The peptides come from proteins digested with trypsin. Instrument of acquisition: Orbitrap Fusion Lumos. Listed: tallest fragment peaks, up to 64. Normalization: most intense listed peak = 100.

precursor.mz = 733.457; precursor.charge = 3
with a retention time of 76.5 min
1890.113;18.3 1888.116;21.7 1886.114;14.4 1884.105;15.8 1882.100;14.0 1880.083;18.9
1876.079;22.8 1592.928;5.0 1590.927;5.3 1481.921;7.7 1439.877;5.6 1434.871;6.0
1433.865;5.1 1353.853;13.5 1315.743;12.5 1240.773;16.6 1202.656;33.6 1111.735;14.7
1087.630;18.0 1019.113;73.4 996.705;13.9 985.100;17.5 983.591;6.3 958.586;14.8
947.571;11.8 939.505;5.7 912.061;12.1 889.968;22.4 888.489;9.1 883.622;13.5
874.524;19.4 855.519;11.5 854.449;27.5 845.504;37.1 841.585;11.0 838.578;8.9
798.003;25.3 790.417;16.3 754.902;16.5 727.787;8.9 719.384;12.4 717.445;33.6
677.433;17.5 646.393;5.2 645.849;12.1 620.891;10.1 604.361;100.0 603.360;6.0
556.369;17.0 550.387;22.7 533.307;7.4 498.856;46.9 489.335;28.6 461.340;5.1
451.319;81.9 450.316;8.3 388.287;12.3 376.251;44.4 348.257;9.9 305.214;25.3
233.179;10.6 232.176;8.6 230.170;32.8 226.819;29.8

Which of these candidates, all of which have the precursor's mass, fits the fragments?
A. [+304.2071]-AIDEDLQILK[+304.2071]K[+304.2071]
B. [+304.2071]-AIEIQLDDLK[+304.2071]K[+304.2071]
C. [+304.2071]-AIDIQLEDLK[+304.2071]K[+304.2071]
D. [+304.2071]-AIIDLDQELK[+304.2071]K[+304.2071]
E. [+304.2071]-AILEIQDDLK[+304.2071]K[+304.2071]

[+304.2071]-AIDIQLEDLK[+304.2071]K[+304.2071], candidate C.

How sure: 0.99
Peaks accounted for: 305.214 intact tag, 348.257 a1, 376.251 b1, 451.319 y1, 461.340 a2, 489.335 b2, 498.856 y3++, 556.369 y4++, 604.361 b3, 620.891 y5++, 677.433 y6++, 717.445 b4, 727.787 precursor-NH3+++, 798.003 y8++, 845.504 b5, 855.519 y9++, 874.524 b10++, 883.622 y2, 912.061 y10++, 958.586 b6, 996.705 y3, 1087.630 b7, 1111.735 y4, 1202.656 b8, 1240.773 y5, 1315.743 b9, 1353.853 y6, 1481.921 y7